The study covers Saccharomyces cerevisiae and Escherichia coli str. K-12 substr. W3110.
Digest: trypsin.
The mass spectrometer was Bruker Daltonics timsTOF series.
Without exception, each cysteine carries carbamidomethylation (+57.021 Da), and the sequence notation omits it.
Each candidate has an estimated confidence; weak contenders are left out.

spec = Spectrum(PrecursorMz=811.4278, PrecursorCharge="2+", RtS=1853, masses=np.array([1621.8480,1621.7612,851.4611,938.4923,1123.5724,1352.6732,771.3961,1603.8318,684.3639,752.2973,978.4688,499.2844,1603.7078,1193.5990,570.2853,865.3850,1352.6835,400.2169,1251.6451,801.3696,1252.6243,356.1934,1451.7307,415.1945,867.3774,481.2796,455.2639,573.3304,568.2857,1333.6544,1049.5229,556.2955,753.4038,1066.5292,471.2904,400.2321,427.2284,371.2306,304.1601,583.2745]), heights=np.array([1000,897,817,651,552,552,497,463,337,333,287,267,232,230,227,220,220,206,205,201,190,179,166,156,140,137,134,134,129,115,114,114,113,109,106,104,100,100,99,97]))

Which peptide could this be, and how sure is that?
VAVTGAGQSPALDVTVH - high, 99%

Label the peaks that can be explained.
precursor (1621.8480); y8 (851.4611); y9 (938.4923); y11 (1123.5724); b9 (771.3961); b8 (684.3639); b6 (499.2844); y5 (570.2853); y14 (1352.6835); y13 (1251.6451); y3 (356.1934); y15 (1451.7307); b6-H2O (481.2796); y4 (455.2639); y10-NH3 (1049.5229); b9-H2O (753.4038); a6 (471.2904); b4 (371.2306)

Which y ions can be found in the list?
y3, y4, y5, y8, y9, y11, y13, y14 and y15.